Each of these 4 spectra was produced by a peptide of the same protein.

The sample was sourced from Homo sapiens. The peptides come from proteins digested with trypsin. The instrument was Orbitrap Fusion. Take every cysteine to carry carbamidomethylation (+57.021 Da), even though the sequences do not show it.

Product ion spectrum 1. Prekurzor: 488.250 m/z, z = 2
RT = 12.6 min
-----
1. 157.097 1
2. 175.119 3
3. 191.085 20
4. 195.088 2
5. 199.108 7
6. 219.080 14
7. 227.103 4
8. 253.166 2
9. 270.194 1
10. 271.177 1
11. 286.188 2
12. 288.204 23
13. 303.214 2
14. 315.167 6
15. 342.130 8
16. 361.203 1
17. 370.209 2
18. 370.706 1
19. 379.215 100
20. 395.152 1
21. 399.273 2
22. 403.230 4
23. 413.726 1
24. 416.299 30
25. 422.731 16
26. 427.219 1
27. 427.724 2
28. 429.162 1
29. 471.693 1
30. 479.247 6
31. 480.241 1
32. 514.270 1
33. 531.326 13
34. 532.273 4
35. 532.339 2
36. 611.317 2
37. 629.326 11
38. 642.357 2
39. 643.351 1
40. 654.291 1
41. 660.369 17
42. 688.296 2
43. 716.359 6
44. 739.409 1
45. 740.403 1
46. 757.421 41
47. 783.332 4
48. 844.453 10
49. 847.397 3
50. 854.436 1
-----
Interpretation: MSPEDIRK, confident, 99%
Peaks accounted for: 191.085 -> a(2) | 199.108 -> int(PE-CO) | 219.080 -> b(2) | 227.103 -> int(PE) | 270.194 -> int(IR) | 286.188 -> y(2)-NH3 | 303.214 -> y(2) | 342.130 -> int(PED) | 370.209 -> y(6)-H2O++ | 379.215 -> y(6)++ | 399.273 -> y(3)-NH3 | 413.726 -> y(7)-H2O++ | 416.299 -> y(3) | 422.731 -> y(7)++ | 429.162 -> int(SPED) | 479.247 -> precursor-H2O++ | 531.326 -> y(4) | 611.317 -> int(PEDIR) | 642.357 -> y(5)-H2O | 660.369 -> y(5) | 739.409 -> y(6)-H2O | 757.421 -> y(6) | 844.453 -> y(7)

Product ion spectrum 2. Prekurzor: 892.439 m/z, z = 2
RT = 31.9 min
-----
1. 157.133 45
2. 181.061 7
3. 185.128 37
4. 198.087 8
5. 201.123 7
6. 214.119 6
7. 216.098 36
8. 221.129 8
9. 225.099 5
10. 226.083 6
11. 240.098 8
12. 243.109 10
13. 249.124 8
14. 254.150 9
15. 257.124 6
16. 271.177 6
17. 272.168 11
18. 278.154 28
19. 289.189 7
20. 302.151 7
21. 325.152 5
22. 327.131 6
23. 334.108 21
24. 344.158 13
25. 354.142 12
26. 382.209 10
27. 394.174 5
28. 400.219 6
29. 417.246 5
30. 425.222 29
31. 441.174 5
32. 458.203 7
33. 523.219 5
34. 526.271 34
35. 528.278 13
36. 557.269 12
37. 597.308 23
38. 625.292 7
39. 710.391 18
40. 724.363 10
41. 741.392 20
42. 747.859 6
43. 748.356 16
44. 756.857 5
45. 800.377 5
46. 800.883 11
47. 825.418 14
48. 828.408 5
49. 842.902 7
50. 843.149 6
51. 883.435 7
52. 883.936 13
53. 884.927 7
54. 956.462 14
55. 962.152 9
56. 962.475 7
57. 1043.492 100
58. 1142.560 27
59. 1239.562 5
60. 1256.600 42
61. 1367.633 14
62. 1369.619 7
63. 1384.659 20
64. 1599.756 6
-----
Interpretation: ALSQQNVSMDLATFMK, confident, 99%
Peaks accounted for: 157.133 -> a(2) | 185.128 -> b(2) | 198.087 -> int(SQ-H2O) | 201.123 -> int(LS) | 214.119 -> int(NV) | 216.098 -> int(SQ) | 221.129 -> int(TF-CO) | 243.109 -> int(QN) | 249.124 -> int(TF) | 254.150 -> b(3)-H2O | 257.124 -> int(QQ) | 278.154 -> y(2) | 334.108 -> int(SMD) | 344.158 -> int(SQQ) | 382.209 -> b(4)-H2O | 400.219 -> b(4) | 425.222 -> y(3) | 458.203 -> int(SQQN) | 526.271 -> y(4) | 528.278 -> b(5) | 597.308 -> y(5) | 625.292 -> b(6)-NH3 | 710.391 -> y(6) | 724.363 -> b(7)-NH3 | 741.392 -> b(7) | 747.859 -> y(13)-H2O++ | 748.356 -> y(13)-NH3++ | 756.857 -> y(13)++ | 800.377 -> y(14)++ | 825.418 -> y(7) | 883.435 -> precursor-H2O++ | 883.936 -> precursor-H2O++ 13C | 956.462 -> y(8) | 1043.492 -> y(9) | 1142.560 -> y(10) | 1256.600 -> y(11) | 1367.633 -> y(12)-NH3 | 1384.659 -> y(12) | 1599.756 -> y(14)

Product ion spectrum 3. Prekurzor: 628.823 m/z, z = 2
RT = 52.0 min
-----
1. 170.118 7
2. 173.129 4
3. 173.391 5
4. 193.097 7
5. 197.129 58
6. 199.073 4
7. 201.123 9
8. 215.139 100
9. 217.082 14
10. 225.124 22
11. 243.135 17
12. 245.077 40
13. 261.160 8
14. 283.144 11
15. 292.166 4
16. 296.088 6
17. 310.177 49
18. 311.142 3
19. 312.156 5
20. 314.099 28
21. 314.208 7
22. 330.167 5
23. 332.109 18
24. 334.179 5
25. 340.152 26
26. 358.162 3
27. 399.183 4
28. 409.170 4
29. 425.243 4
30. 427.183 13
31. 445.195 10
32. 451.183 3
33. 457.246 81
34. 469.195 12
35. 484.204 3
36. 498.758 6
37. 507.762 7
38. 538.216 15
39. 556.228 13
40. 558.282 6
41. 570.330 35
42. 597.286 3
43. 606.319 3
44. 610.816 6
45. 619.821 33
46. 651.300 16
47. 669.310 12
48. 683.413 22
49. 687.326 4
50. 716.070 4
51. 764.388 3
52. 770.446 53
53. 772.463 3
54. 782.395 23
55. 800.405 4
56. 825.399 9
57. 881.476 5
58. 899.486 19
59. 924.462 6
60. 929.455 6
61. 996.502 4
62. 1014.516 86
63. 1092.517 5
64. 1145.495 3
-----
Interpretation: EIDESLIFYK, confident, 99%
Peaks accounted for: 173.129 -> int(SL-CO) | 199.073 -> int(ES-H2O) | 201.123 -> int(SL) | 215.139 -> a(2) | 217.082 -> int(ES) | 225.124 -> b(2)-H2O | 243.135 -> b(2) | 245.077 -> int(DE) | 261.160 -> int(IF) | 283.144 -> int(FY-CO) | 292.166 -> y(2)-H2O | 310.177 -> y(2) | 311.142 -> int(FY) | 314.099 -> int(DES-H2O) | 314.208 -> int(SLI) | 330.167 -> a(3) | 332.109 -> int(DES) | 340.152 -> b(3)-H2O | 358.162 -> b(3) | 445.195 -> int(IDES) | 457.246 -> y(3) | 469.195 -> b(4)-H2O | 498.758 -> y(8)-H2O++ | 507.762 -> y(8)++ | 556.228 -> b(5)-H2O | 570.330 -> y(4) | 619.821 -> precursor-H2O++ | 669.310 -> b(6)-H2O | 683.413 -> y(5) | 687.326 -> b(6) | 770.446 -> y(6) | 782.395 -> b(7)-H2O | 800.405 -> b(7) | 881.476 -> y(7)-H2O | 899.486 -> y(7) | 929.455 -> b(8)-H2O | 996.502 -> y(8)-H2O | 1014.516 -> y(8)

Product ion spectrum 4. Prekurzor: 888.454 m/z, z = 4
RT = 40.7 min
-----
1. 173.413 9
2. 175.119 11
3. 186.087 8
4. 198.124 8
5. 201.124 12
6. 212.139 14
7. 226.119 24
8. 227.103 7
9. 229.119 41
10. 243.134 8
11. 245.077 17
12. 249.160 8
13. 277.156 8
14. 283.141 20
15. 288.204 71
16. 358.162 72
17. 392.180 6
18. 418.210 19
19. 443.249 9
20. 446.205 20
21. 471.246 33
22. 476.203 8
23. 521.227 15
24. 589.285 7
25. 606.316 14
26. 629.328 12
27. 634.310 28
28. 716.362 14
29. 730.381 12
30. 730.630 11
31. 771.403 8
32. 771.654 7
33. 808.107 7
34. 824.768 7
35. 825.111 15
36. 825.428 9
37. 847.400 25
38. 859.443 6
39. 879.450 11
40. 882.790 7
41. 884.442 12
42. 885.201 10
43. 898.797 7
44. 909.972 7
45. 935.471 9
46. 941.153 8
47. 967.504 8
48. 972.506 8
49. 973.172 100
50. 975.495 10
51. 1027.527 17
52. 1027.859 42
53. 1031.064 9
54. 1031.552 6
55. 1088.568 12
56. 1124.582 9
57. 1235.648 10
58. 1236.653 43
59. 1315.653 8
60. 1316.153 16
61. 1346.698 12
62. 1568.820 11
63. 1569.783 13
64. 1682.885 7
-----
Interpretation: LDELYPQGYPESVIQHLGYLFLKMSPEDIR, confident, 99%
Peaks accounted for: 175.119 -> y(1) | 186.087 -> int(QG) | 198.124 -> int(PQ-CO) | 201.124 -> a(2) | 226.119 -> int(PQ) | 227.103 -> int(PE) | 229.119 -> b(2) | 243.134 -> int(EL) | 245.077 -> int(DE) | 249.160 -> int(LY-CO) | 277.156 -> int(LY) | 283.141 -> int(PQG) | 288.204 -> y(2) | 358.162 -> b(3) | 443.249 -> a(4) | 446.205 -> int(YPQG) | 471.246 -> b(4) | 521.227 -> int(DELY) | 606.316 -> a(5) | 629.328 -> y(5) | 634.310 -> b(5) | 716.362 -> y(6) | 824.768 -> y(21)+++ | 847.400 -> y(7) | 973.172 -> y(25)+++ | 975.495 -> y(8) | 1027.527 -> y(26)+++ | 1027.859 -> y(26)+++ 13C | 1235.648 -> y(10) | 1236.653 -> y(21)++ | 1346.698 -> y(23)++ | 1568.820 -> y(13)

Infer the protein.
Mesothelin (MSLN, Q13421).

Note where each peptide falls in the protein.
EIDESLIFYK (310-319), LDELYPQGYPESVIQHLGYLFLKMSPEDIR (356-385), MSPEDIRK (379-386), ALSQQNVSMDLATFMK (518-533).

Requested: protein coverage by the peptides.
9% of the sequence (57 out of 630 residues).